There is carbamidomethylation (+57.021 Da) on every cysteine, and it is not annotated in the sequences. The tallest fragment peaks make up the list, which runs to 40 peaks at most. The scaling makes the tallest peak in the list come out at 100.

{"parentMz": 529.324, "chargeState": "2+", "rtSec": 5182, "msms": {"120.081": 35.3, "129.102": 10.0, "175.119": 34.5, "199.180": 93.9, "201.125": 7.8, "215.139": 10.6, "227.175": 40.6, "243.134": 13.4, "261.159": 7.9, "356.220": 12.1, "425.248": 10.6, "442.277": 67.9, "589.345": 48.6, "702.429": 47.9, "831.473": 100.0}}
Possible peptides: {"LLELFPAVR": "99%"}
PTMs: none
Chemical formula: C51H84N12O12
Theoretical neutral mass: 1056.6332 Da
Explained intensity: 97%
Bonds covered: 5 of 8
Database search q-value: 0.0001
Protein match: Uncharacterized protein (LOC101264177, A0A3Q7JNF0)
Residues: 9-17
Species: Solanum lycopersicum
Residues the ladder does not order: P6-V8
Interpreted peaks: 120.081 is immonium F | 175.119 is y1 | 199.180 is a2 | 215.139 is LE-28 internal | 227.175 is b2 | 243.134 is LE internal | 261.159 is LF internal | 356.220 is b3 | 425.248 is y4-17 | 442.277 is y4 | 589.345 is y5 | 702.429 is y6 | 831.473 is y7

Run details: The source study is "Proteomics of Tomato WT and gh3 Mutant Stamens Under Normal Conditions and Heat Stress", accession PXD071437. Sample: Solanum lycopersicum. Sample conditions: strain: Micro-Tom; material: stamens from 10 mm floral buds. Protease: trypsin. Instrument: Q Exactive.